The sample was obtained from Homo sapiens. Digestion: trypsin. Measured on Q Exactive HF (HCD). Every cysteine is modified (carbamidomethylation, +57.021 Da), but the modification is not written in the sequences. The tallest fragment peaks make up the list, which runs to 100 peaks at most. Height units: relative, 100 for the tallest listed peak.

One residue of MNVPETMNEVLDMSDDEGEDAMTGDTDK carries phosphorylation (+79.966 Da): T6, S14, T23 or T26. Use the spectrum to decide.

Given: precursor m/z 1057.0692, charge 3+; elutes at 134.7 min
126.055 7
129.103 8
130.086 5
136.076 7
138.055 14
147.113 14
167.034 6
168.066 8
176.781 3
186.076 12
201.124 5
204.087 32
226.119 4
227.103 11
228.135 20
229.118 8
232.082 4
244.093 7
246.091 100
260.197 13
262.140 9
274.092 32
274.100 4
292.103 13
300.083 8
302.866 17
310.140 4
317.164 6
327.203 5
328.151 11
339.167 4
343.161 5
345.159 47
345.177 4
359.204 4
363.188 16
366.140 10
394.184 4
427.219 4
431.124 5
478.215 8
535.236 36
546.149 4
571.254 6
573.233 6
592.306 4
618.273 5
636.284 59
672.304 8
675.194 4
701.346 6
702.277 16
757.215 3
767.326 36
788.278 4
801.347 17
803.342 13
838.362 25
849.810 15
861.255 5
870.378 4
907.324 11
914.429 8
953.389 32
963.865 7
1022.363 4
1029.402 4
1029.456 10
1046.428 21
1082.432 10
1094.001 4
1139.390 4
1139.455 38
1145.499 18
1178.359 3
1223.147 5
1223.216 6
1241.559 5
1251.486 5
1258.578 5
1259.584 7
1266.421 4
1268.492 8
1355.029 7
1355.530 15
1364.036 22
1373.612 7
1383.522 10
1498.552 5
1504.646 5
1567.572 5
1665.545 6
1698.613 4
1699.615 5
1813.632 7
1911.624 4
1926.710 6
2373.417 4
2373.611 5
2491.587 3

b7 at 803.342, b9 at 1046.428 and b10 at 1145.499 will fit S14 but will not fit T6. The assignment to S14 agrees with y6 at 636.284, y7 at 767.326 and y11 at 1139.455, while the assignment to T23 does not. Agreement with y6 at 636.284, y7 at 767.326 and y11 at 1139.455 is found for S14 but not for T26. The modified site is S14, giving MNVPETMNEVLDMS[Phospho]DDEGEDAMTGDTDK.

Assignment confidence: confident
Ions assigned:
| m/z | ion |
|---|---|
| 129.103 | y1-18 |
| 130.086 | y1-17 |
| 147.113 | y1 |
| 201.124 | internal-EV-28 |
| 227.103 | internal-PE |
| 229.118 | internal-EV |
| 244.093 | internal-NE |
| 246.091 | b2 |
| 262.140 | y2 |
| 310.140 | internal-PET-18 |
| 317.164 | a3 |
| 328.151 | internal-PET |
| 343.161 | internal-NEV |
| 345.159 | b3 |
| 345.177 | y3-18 |
| 363.188 | y3 |
| 427.219 | internal-VPET |
| 478.215 | y4 |
| 535.236 | y5 |
| 571.254 | b5 |
| 573.233 | internal-PETMN |
| 618.273 | y6-18 |
| 636.284 | y6 |
| 672.304 | b6 |
| 702.277 | internal-PETMNE |
| 767.326 | y7 |
| 803.342 | b7 |
| 838.362 | y8 |
| 849.810 | y16-98^2+ |
| 907.324 | y17-98^2+ |
| 953.389 | y9 |
| 963.865 | y18-98^2+ |
| 1029.402 | b9-17 |
| 1046.428 | b9 |
| 1082.432 | y10 |
| 1139.455 | y11 |
| 1145.499 | b10 |
| 1241.559 | b11-17 |
| 1258.578 | b11 |
| 1259.584 | b11 isotope |
| 1268.492 | y12 |
| 1364.036 | y25-98^2+ |
| 1373.612 | b12 |
| 1383.522 | y13 |
| 1498.552 | y14 |
| 1504.646 | b13 |
| 1567.572 | y15-98 |
| 1665.545 | y15 |
| 1698.613 | y16-98 |
| 1699.615 | y16-98 isotope |
| 1813.632 | y17-98 |
| 1911.624 | y17 |
| 1926.710 | y18-98 |